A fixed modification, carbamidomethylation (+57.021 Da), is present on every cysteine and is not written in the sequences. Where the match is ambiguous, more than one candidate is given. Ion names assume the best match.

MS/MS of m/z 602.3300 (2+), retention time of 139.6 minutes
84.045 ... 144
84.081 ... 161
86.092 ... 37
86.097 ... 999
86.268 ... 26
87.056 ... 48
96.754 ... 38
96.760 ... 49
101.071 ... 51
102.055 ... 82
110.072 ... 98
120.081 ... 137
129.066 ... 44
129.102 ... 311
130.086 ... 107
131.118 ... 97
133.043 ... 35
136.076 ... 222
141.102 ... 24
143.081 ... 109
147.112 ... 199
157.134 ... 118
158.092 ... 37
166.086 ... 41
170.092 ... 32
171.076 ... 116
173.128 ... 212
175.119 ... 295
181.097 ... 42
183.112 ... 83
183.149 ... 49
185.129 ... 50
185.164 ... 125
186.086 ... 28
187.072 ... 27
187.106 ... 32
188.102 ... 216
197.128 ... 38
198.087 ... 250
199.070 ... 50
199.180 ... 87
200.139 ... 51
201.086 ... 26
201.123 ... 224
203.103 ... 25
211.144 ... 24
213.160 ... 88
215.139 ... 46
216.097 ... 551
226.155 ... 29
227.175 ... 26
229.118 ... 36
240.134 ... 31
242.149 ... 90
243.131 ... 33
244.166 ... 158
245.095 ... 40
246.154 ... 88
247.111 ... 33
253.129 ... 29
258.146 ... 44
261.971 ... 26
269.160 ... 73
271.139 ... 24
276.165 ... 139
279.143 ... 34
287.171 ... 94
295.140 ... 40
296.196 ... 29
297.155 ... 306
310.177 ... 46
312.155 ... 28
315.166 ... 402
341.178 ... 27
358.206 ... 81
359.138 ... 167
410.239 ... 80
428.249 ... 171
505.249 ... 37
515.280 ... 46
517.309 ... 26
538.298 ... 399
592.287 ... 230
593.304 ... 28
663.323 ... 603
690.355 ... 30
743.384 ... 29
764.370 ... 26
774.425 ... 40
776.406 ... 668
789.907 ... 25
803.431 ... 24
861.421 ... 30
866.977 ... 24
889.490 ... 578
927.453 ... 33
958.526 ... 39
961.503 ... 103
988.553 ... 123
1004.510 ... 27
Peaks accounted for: 175.119 = y1 +R, 246.154 = y2 +A, 505.249 = y4 +MQ, 592.287 = y5 +S, 663.323 = y6 +A, 776.406 = y7 +I, 889.490 = y8 +L, 988.553 = y9 +V, 216.097 = b2 +NT, 315.166 = b3 +V, 428.249 = b4 +L, 158.092 = y1-17, 198.087 = b2-18, 199.070 = b2-17, 297.155 = b3-18, 410.239 = b4-18, 87.056 = a1, 188.102 = a2, 287.171 = a3, 157.134 = int(IA-28), 173.128 = int(TV-28), 183.112 = int(TV-18), 185.129 = int(IA), 185.164 = int(VL-28), 199.180 = int(LI-28), 201.123 = int(TV), 213.160 = int(VL), 227.175 = int(LI), 84.045 = Q-17 immonium, 86.097 = L/I immonium, 101.071 = Q immonium
Ranking:
#1 NTVLIASMQAR (almost certain, 99%)
Calculated mass: 1202.6441 Da | Mass error: +1.1 ppm | Share of listed intensity explained: 61% | Bond coverage: 8 of 10 | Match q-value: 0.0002 | Protein match: Dolichyl-diphosphooligosaccharide--protein glycosyltransferase 48 kDa subunit (TRIADDRAFT_37905, B3S0A3) | Position in protein: 225-235 | Observed mass: 1202.645 Da | Order not fixed by the main ion series: N1-T2, M8-Q9

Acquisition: Sampled organism(s): Trichoplax sp. H2. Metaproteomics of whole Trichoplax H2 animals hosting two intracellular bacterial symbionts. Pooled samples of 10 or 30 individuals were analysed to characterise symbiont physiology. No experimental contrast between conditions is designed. Experimental condition: material: whole animals. Cleavage enzyme: trypsin. Acquisition: HCD on Q Exactive.